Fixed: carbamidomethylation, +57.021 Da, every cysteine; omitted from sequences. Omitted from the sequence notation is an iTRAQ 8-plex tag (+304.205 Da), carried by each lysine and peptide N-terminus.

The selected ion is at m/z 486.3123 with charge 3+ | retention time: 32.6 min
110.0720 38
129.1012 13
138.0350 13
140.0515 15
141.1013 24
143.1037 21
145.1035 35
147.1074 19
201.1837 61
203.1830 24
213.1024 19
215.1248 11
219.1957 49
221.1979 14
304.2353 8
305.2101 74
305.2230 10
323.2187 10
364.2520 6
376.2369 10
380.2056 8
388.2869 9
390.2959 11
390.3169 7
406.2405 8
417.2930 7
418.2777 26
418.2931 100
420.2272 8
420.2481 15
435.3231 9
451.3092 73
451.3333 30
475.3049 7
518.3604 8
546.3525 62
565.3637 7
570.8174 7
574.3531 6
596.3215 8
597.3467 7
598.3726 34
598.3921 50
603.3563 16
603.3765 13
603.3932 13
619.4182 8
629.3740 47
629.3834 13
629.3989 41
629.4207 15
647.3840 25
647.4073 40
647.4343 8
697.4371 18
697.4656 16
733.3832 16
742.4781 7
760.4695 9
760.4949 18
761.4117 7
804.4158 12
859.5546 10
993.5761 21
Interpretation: LQTLVFK - firm
Modifications: only the fixed ones; Chemical formula: C55[13C]14H117N15[15N]2O16; Calculated mass: 1455.9275 Da; Share of listed intensity explained: 38%; Observed mass: 1455.915 Da; Order taken from the database: none
Annotation:
| m/z | ion |
|---|---|
| 305.2101 | intact tag |
| 390.2959 | a1+ |
| 418.2931 | b1+ |
| 451.3092 | y1+ |
| 518.3604 | a2+ |
| 546.3525 | b2+ |
| 598.3921 | y2+ |
| 619.4182 | a3+ |
| 629.3989 | b3-H2O+ |
| 647.4073 | b3+ |
| 697.4656 | y3+ |
| 742.4781 | b4-H2O+ |
| 760.4949 | b4+ |
| 859.5546 | b5+ |

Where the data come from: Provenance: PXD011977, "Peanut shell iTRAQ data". The sample originates from Arachis hypogaea. Conditions of this sample: run type: fraction series; material: shell; extract: high-pH reversed-phase peptide fraction; itraq channels: mixed treatment conditions. The digest was prepared with trypsin. Instrument used: TripleTOF 5600.